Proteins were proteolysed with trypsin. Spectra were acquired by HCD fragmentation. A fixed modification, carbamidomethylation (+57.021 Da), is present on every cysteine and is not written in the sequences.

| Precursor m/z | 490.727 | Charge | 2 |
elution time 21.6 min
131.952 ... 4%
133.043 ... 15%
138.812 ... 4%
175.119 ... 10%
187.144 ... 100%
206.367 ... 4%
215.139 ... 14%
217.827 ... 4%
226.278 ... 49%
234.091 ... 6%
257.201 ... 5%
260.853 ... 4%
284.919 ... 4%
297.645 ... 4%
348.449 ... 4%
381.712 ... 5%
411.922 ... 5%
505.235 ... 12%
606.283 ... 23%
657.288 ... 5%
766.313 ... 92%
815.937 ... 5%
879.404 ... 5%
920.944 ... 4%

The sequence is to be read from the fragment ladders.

Precursor: m/z 490.727; charge: 2+; neutral mass: 979.439 Da.

Beginning at water plus a proton (19.018), read the y ions from the C-terminus:
y1 175.119: +156.101 = R
y? 505.235: +330.116 = unidentified residues
y? 606.283: +101.048 = T
y? 766.313: +160.030 = C(+57.02)
y? 879.404: +113.091 = L/I
Subtract the last y ion from the whole peptide (MH+): 101.04 = T

The steps fix TLCT[gap 330.116]R, where a mass stands for residues that they leave open. L = Leu or Ile.

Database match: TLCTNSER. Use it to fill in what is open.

Gap 330.116 -> NSE (330.118)
Its calculated mass is 979.439 Da, and the precursor gives 979.439.

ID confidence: very strong
Identified fragments:
| m/z | ion |
|---|---|
| 133.043 | C(cam) immonium |
| 175.119 | y1+ |
| 187.144 | a2+ |
| 215.139 | b2+ |
| 505.235 | y4+ |
| 606.283 | y5+ |
| 766.313 | y6+ |
| 879.404 | y7+ |